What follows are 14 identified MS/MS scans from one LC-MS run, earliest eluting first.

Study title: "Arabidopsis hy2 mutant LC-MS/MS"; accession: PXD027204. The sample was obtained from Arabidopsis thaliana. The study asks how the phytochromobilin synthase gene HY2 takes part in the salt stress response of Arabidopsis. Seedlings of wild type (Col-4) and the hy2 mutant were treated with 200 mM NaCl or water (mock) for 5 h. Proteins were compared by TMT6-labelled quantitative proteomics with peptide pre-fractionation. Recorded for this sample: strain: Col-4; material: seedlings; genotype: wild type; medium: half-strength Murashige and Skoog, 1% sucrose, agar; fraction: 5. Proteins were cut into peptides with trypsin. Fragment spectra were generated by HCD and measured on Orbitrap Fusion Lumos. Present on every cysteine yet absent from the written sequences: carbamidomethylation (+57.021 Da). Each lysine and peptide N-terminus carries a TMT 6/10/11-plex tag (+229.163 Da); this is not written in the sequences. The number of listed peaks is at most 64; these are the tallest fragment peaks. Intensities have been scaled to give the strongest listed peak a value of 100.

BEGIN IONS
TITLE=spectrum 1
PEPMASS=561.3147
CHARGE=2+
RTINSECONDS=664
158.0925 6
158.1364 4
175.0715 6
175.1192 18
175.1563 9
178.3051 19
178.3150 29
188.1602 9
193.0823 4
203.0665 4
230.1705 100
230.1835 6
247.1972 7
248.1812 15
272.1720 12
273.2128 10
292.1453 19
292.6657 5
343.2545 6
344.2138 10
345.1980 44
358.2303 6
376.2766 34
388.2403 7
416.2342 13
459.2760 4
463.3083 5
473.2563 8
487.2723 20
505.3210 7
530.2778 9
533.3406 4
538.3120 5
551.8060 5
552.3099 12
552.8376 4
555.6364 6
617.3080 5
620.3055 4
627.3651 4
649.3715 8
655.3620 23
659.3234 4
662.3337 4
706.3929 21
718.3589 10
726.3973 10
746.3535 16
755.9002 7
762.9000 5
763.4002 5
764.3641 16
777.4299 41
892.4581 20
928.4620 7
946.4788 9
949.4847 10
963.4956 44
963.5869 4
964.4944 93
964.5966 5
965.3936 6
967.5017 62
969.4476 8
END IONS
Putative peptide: DAGGSEK [confident]
Monoisotopic mass: 1120.6130 Da; Error: +1.6 ppm; Explained intensity: 36%; Cleavages seen: 6 of 6
Peaks accounted for:
230.1705,whole tag
345.1980,b1
376.2766,y1
388.2403,a2
416.2342,b2
473.2563,b3
505.3210,y2
530.2778,b4
552.3099,parent-H2O(2+)
617.3080,b5
649.3715,y4
706.3929,y5
718.3589,a6
746.3535,b6
777.4299,y6

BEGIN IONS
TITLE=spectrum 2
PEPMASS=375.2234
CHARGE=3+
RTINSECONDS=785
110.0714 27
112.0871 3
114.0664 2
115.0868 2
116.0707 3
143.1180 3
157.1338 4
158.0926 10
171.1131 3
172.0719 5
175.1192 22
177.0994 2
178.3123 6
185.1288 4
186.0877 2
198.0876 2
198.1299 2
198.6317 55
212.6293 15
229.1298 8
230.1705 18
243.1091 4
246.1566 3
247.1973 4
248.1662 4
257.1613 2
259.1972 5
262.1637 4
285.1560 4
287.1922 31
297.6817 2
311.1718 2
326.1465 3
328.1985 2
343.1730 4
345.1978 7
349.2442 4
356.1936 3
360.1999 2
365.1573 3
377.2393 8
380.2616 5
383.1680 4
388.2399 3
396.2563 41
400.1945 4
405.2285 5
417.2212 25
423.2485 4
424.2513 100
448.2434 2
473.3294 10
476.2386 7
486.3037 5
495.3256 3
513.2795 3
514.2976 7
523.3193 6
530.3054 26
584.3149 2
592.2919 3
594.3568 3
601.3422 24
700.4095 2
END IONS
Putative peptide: GHVALGNAR [confident]
Monoisotopic mass: 1122.6461 Da; Error: +2.0 ppm; Explained intensity: 72%; Cleavages seen: 8 of 8
Peaks accounted for:
110.0714,imm(H)
112.0871,imm(R-NH3)
143.1180,int VA-CO
157.1338,int AL-CO
158.0926,y1-NH3
171.1131,int VA
172.0719,int GN
175.1192,y1
185.1288,int AL
186.0877,int NA
212.6293,b2(2+)
229.1298,y2-NH3
230.1705,whole tag
243.1091,int GNA
246.1566,y2
259.1972,a1
262.1637,b3(2+)
285.1560,int LGN
287.1922,b1
297.6817,b4(2+)
343.1730,y3-NH3
356.1936,int ALGN
360.1999,y3
396.2563,a2
400.1945,y4-NH3
417.2212,y4
424.2513,b2
495.3256,a3
513.2795,y5-NH3
523.3193,b3
530.3054,y5
584.3149,y6-NH3
594.3568,b4
601.3422,y6
700.4095,y7

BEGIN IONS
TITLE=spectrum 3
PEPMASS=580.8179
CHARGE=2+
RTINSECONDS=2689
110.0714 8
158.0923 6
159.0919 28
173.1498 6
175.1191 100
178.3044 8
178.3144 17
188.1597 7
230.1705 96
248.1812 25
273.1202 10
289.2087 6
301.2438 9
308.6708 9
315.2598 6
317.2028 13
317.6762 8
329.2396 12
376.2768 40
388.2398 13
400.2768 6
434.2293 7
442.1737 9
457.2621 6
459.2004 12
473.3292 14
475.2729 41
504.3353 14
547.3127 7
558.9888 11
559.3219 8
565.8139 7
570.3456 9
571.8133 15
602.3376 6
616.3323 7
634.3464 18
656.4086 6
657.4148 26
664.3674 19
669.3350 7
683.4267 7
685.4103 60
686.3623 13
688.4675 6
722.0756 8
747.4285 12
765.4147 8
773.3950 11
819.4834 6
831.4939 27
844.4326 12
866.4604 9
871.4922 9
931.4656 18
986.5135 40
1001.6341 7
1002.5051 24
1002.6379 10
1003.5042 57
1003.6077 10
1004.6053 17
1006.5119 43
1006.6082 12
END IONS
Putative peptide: SASPIWDR [confident]
Monoisotopic mass: 1159.6189 Da; Error: +2.1 ppm; Explained intensity: 47%; Cleavages seen: 6 of 7
Peaks accounted for:
158.0923,y1-NH3
159.0919,imm(W)
175.1191,y1
230.1705,whole tag
273.1202,y2-NH3
289.2087,a1
317.2028,b1
388.2398,b2
457.2621,b3-H2O
459.2004,y3-NH3
475.2729,b3
571.8133,parent-H2O(2+)
657.4148,a5
669.3350,y5-NH3
685.4103,b5
686.3623,y5
773.3950,y6
844.4326,y7
871.4922,b6
986.5135,b7

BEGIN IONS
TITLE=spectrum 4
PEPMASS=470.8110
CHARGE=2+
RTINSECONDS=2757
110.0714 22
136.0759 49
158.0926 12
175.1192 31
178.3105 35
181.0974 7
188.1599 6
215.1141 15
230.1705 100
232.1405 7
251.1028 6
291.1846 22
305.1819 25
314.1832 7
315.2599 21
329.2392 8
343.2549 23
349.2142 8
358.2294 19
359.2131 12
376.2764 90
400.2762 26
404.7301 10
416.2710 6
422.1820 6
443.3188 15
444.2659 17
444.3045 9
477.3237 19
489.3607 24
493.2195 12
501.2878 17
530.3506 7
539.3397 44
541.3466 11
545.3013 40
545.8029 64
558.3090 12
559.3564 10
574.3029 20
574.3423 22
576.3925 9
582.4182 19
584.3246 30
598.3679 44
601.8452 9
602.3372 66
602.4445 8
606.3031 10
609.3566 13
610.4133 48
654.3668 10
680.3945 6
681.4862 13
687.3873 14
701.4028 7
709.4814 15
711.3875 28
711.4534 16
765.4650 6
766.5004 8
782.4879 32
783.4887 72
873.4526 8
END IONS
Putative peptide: IGPLVGR [confident]
Monoisotopic mass: 939.6068 Da; Error: +0.6 ppm; Explained intensity: 28%; Cleavages seen: 5 of 6
Peaks accounted for:
158.0926,y1-NH3
175.1192,y1
215.1141,y2-NH3
230.1705,whole tag
232.1405,y2
314.1832,y3-NH3
315.2599,a1
343.2549,b1
400.2762,b2
541.3466,y5
582.4182,a4
598.3679,y6
610.4133,b4
681.4862,a5
709.4814,b5
766.5004,b6

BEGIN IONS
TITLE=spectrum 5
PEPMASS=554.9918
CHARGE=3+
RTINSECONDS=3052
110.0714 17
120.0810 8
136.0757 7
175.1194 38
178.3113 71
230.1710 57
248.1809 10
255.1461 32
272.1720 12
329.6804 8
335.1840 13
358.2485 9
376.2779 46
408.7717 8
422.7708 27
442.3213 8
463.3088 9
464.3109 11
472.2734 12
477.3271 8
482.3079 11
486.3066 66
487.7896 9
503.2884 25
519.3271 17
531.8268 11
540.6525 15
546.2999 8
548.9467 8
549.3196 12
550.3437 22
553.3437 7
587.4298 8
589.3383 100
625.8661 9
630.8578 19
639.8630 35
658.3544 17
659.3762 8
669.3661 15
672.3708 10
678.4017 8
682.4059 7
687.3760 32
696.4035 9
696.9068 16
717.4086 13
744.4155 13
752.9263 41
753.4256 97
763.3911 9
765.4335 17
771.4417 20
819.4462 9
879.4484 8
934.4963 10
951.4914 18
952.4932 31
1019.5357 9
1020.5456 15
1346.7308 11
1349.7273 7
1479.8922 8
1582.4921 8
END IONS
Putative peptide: KQEFADTLPR [confident]
Monoisotopic mass: 1661.9507 Da; Error: +1.8 ppm; Explained intensity: 37%; Cleavages seen: 9 of 9
Peaks accounted for:
120.0810,imm(F)
175.1194,y1
230.1710,whole tag
255.1461,y2-NH3
272.1720,y2
358.2485,b2(2+)
422.7708,b3(2+)
486.3066,y4
487.7896,b4-NH3(2+)
531.8268,b5(2+)
549.3196,parent-NH3(3+)
587.4298,b1
589.3383,b6(2+)
630.8578,b7-H2O(2+)
639.8630,b7(2+)
672.3708,y6
696.4035,b8(2+)
819.4462,y7

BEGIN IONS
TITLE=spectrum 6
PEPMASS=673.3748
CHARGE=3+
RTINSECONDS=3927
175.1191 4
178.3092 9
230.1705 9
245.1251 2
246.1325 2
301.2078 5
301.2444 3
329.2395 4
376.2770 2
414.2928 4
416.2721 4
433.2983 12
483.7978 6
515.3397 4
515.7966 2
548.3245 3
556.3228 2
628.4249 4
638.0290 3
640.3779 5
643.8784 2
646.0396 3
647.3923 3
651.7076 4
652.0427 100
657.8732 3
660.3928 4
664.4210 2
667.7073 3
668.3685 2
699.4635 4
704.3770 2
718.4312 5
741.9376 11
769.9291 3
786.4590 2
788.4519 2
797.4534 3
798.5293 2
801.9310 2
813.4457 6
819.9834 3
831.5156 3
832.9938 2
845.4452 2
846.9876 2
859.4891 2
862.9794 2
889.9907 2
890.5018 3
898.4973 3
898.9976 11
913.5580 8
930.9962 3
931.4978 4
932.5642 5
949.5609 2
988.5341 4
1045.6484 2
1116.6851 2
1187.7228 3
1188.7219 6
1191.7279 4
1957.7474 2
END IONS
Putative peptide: VSPFQAEGLRPVM[Oxidation]VSR [probable]
Monoisotopic mass: 2017.0982 Da; Error: +2.2 ppm; Explained intensity: 50%; Cleavages seen: 8 of 15
Peaks accounted for:
175.1191,y1
230.1705,whole tag
245.1251,y2-NH3
301.2444,a1
329.2395,b1
416.2721,b2
483.7978,y9-CH4SO(2+)
515.7966,y9(2+)
640.3779,y6-CH4SO
652.0427,parent-CH4SO(3+)
657.8732,b10(2+)
660.3928,b4
704.3770,y6
769.9291,y14-CH4SO(2+)
788.4519,b5
801.9310,y14(2+)
813.4457,y15-CH4SO(2+)
845.4452,y15(2+)
859.4891,b6
988.5341,b7

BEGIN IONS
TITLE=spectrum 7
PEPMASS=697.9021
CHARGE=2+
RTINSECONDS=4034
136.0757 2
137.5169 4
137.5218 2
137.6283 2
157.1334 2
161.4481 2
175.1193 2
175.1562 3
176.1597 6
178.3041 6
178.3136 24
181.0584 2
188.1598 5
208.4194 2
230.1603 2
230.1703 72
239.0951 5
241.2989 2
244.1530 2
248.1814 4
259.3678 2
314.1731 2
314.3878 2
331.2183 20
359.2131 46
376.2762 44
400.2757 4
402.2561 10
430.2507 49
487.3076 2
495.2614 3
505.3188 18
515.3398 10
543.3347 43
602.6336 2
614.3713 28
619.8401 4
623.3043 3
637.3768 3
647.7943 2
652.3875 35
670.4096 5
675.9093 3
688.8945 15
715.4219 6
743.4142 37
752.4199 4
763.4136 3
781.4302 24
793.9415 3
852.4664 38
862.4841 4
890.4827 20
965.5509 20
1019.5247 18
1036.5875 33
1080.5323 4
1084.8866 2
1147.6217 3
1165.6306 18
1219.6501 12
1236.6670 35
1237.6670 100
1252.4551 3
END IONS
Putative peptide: EALAEFEK [confident]
Monoisotopic mass: 1393.7859 Da; Error: +2.7 ppm; Explained intensity: 67%; Cleavages seen: 7 of 7
Peaks accounted for:
230.1703,whole tag
314.1731,int LAE
331.2183,a1
359.2131,b1
376.2762,y1
402.2561,a2
430.2507,b2
487.3076,y2-H2O
505.3188,y2
515.3398,a3
543.3347,b3
614.3713,b4
652.3875,y3
688.8945,parent-H2O(2+)
715.4219,a5
743.4142,b5
763.4136,y4-H2O
781.4302,y4
852.4664,y5
862.4841,a6
890.4827,b6
965.5509,y6
1019.5247,b7
1036.5875,y7

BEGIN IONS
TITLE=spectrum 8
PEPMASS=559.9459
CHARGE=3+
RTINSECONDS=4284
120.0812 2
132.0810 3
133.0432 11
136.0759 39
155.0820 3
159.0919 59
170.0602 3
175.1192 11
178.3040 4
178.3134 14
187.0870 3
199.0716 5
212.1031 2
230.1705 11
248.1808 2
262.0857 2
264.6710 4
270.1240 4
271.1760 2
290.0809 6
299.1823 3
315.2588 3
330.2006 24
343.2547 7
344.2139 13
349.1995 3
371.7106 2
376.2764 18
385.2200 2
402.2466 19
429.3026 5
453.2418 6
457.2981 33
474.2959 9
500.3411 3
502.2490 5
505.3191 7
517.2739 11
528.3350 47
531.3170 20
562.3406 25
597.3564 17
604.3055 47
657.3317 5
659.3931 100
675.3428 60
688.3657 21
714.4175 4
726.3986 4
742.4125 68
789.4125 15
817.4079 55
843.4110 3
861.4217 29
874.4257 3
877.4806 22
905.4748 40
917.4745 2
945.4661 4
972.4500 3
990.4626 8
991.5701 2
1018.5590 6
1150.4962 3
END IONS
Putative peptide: NLACEWASDNIR [confident]
Monoisotopic mass: 1676.8143 Da; Error: +0.9 ppm; Explained intensity: 50%; Cleavages seen: 10 of 11
Peaks accounted for:
133.0432,imm(C(cam))
159.0919,imm(W)
175.1192,y1
230.1705,whole tag
262.0857,int CE-CO
271.1760,y2-NH3
290.0809,int CE
344.2139,b1
385.2200,y3-NH3
402.2466,y3
429.3026,a2
457.2981,b2
500.3411,a3
517.2739,y4
528.3350,b3
604.3055,y5
657.3317,y6-H2O
675.3428,y6
688.3657,b4
789.4125,a5
817.4079,b5
843.4110,y7-H2O
861.4217,y7
972.4500,y8-H2O
990.4626,y8
1150.4962,y9
Apparently also in the isolation window: IMGPNYIPGEK, 3+, precursor 559.66. Ions: y1 376.2764, b2 474.2959, y2 505.3191, b3 531.3170, y3 562.3406, y4 659.3931, b5 742.4125, b6 905.4748, b7 1018.5590

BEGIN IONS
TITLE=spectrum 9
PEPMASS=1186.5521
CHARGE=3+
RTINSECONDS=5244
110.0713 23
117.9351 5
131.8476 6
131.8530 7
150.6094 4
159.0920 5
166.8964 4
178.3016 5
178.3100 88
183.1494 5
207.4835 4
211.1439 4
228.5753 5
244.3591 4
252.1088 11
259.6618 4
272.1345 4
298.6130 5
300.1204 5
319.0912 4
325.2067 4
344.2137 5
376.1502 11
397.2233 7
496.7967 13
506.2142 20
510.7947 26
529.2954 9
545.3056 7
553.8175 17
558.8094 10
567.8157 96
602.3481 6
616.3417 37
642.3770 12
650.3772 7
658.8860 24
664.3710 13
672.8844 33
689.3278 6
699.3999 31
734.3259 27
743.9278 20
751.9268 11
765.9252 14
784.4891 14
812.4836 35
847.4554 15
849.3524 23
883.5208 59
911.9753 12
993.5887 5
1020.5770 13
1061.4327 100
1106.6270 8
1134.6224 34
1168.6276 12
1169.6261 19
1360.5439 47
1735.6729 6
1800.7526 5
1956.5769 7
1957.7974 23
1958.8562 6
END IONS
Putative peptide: NGQIGIAHNPLWYEPYDPSDPDDVEGCNR [confident]
Monoisotopic mass: 3556.6157 Da; Error: +5.3 ppm; Explained intensity: 70%; Cleavages seen: 18 of 28
Peaks accounted for:
110.0713,imm(H)
159.0920,imm(W)
183.1494,int PL-CO
211.1439,int PL
252.1088,int HN
272.1345,y2-NH3
300.1204,int DPS
344.2137,b1
376.1502,int PYD
397.2233,int PLW
506.2142,y4
510.7947,b8(2+)
529.2954,b3
558.8094,b9-H2O(2+)
567.8157,b9(2+)
616.3417,b10(2+)
642.3770,b4
664.3710,b11-NH3(2+)
672.8844,b11(2+)
689.3278,int PLWYE
699.3999,b5
734.3259,y6
765.9252,b12(2+)
784.4891,a6
812.4836,b6
847.4554,b13(2+)
849.3524,y7
883.5208,b7
911.9753,b14(2+)
1020.5770,b8
1061.4327,y9
1106.6270,a9
1134.6224,b9
1360.5439,y12

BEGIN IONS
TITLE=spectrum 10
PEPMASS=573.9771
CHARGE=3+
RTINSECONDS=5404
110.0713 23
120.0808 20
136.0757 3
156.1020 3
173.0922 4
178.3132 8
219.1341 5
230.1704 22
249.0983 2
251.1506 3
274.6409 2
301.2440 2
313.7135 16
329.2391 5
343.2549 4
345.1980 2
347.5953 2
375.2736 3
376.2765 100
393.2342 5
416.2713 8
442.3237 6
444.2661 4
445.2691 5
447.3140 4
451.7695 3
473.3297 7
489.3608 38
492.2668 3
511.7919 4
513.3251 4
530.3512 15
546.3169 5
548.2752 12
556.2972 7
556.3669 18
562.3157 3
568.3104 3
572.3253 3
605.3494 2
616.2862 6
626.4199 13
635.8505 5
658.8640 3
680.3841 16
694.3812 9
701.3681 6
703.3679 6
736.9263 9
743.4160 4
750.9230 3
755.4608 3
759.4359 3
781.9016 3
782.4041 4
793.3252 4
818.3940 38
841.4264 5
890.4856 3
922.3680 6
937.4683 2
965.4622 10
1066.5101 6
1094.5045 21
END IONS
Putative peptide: YYFDFEHLK [confident]
Monoisotopic mass: 1718.9074 Da; Error: +1.2 ppm; Explained intensity: 60%; Cleavages seen: 8 of 8
Peaks accounted for:
110.0713,imm(H)
120.0808,imm(F)
136.0757,imm(Y)
230.1704,whole tag
251.1506,int HL
313.7135,y3(2+)
376.2765,y1
393.2342,b1
451.7695,y5(2+)
489.3608,y2
556.2972,b2
616.2862,b7(2+)
626.4199,y3
703.3679,b3
755.4608,y4
818.3940,b4
937.4683,a5
965.4622,b5
1066.5101,a6
1094.5045,b6

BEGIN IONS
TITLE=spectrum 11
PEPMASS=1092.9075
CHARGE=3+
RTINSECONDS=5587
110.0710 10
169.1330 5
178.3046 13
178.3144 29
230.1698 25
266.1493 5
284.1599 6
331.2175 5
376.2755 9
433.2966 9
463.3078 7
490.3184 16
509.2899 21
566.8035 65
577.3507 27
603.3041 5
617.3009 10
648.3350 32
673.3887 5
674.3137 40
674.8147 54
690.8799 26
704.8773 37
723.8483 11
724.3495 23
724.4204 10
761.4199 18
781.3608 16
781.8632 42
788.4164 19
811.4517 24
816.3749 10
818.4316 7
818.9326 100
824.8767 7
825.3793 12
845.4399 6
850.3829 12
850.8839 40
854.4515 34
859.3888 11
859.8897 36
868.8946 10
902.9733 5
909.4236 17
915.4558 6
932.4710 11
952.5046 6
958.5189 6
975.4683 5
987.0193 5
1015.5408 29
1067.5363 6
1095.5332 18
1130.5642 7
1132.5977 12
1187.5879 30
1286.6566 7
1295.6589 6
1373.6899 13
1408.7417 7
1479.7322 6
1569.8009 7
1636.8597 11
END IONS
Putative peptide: SNNKDDYLIDAPVSVGDGFSFSGGK [confident]
Monoisotopic mass: 3275.6919 Da; Error: +2.7 ppm; Explained intensity: 53%; Cleavages seen: 20 of 24
Peaks accounted for:
230.1698,whole tag
266.1493,int PVS-H2O
284.1599,int PVS
376.2755,y1
433.2966,y2
490.3184,y3
509.2899,b5(2+)
566.8035,b6(2+)
577.3507,y4
648.3350,b7(2+)
704.8773,b8(2+)
724.4204,y5
761.4199,b9(2+)
811.4517,y6
818.9326,b10(2+)
845.4399,b11-H2O(2+)
854.4515,b11(2+)
902.9733,b12(2+)
952.5046,b13(2+)
958.5189,y7
987.0193,b14-H2O(2+)
1015.5408,y8
1130.5642,y9
1132.5977,b6
1187.5879,y10
1286.6566,y11
1295.6589,b7
1373.6899,y12
1408.7417,b8
1569.8009,y14
1636.8597,b10

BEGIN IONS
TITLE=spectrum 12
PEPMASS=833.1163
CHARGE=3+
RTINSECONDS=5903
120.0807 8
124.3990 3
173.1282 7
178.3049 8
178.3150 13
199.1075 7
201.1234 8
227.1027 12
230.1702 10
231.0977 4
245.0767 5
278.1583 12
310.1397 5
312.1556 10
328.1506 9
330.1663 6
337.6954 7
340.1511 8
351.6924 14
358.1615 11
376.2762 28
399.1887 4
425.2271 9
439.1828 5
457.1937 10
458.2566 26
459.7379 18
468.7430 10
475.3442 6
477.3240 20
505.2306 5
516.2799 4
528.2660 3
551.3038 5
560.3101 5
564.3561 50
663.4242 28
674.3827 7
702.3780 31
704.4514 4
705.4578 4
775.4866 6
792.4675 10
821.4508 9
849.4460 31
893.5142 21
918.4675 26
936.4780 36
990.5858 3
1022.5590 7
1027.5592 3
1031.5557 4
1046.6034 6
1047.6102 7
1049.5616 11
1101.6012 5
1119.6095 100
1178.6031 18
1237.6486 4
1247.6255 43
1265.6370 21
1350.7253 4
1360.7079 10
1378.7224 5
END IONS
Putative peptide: NNPFFSLESIPETEVSTK [confident]
Monoisotopic mass: 2496.3154 Da; Error: +4.7 ppm; Explained intensity: 79%; Cleavages seen: 15 of 17
Peaks accounted for:
120.0807,imm(F)
173.1282,int SL-CO
199.1075,int PE-CO
201.1234,int SL
227.1027,int PE
230.1702,whole tag
231.0977,int ET
310.1397,int PET-H2O
312.1556,int SLE-H2O
328.1506,int PET
330.1663,int SLE
376.2762,y1
457.1937,int PETE
458.2566,b2
477.3240,y2
551.3038,y8-H2O(2+)
560.3101,y8(2+)
564.3561,y3
663.4242,y4
674.3827,a4
702.3780,b4
792.4675,y5
821.4508,a5
849.4460,b5
893.5142,y6
918.4675,b6-H2O
936.4780,b6
1022.5590,y7
1031.5557,b7-H2O
1049.5616,b7
1101.6012,y8-H2O
1119.6095,y8
1178.6031,b8
1237.6486,a9
1247.6255,b9-H2O
1265.6370,b9
1350.7253,a10
1360.7079,b10-H2O
1378.7224,b10

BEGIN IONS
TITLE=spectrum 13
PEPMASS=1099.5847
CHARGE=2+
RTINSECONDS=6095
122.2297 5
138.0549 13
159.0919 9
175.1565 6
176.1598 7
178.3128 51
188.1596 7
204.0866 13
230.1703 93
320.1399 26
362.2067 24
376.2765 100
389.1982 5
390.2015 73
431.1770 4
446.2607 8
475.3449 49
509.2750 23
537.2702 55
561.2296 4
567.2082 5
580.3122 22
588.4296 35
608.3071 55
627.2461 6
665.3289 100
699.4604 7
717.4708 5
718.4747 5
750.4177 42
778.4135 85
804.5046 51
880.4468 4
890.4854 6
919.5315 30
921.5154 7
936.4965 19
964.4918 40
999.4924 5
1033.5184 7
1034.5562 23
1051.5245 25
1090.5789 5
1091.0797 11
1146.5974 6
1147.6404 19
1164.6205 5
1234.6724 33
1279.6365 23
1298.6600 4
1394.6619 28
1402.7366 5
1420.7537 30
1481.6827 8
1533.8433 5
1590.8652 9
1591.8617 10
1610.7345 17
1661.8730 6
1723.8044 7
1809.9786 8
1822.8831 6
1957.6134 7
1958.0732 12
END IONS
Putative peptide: CFAGLWSLDDSEIVK [confident]
Monoisotopic mass: 2197.1495 Da; Error: +2.4 ppm; Explained intensity: 84%; Cleavages seen: 14 of 14
Peaks accounted for:
159.0919,imm(W)
230.1703,whole tag
362.2067,a1
376.2765,y1
390.2015,b1
431.1770,int SLDD
475.3449,y2
509.2750,a2
537.2702,b2
580.3122,a3
588.4296,y3
608.3071,b3
665.3289,b4
699.4604,y4-H2O
717.4708,y4
750.4177,a5
778.4135,b5
804.5046,y5
919.5315,y6
936.4965,a6
964.4918,b6
1033.5184,b7-H2O
1034.5562,y7
1051.5245,b7
1090.5789,parent-H2O(2+)
1091.0797,parent-NH3(2+)
1146.5974,b8-H2O
1147.6404,y8
1234.6724,y9
1279.6365,b9
1394.6619,b10
1402.7366,y10-H2O
1420.7537,y10
1481.6827,b11
1533.8433,y11
1590.8652,y12
1591.8617,y12 isotope
1610.7345,b12
1822.8831,b14

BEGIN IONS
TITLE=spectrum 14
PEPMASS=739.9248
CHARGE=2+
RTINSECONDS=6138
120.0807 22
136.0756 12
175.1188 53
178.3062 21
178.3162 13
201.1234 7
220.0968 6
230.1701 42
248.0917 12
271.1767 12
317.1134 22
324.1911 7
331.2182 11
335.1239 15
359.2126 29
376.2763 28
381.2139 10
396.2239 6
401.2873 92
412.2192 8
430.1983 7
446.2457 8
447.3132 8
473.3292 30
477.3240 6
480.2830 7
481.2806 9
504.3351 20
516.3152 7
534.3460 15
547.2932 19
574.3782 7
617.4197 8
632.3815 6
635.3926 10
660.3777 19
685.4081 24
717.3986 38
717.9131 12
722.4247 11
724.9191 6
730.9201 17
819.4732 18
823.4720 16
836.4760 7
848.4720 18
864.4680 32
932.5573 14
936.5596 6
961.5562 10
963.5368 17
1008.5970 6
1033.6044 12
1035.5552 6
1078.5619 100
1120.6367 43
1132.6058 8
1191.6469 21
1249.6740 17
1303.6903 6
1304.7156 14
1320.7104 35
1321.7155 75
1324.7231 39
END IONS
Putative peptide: ESTLGFVDLLR [confident]
Monoisotopic mass: 1477.8343 Da; Error: +0.5 ppm; Explained intensity: 52%; Cleavages seen: 10 of 10
Peaks accounted for:
120.0807,imm(F)
175.1188,y1
230.1701,whole tag
271.1767,y2-NH3
331.2182,a1
359.2126,b1
401.2873,y3
446.2457,b2
516.3152,y4
547.2932,b3
632.3815,a4
660.3777,b4
717.3986,b5
730.9201,parent-H2O(2+)
819.4732,y7
836.4760,a6
864.4680,b6
932.5573,y8
963.5368,b7
1033.6044,y9
1078.5619,b8
1120.6367,y10
1191.6469,b9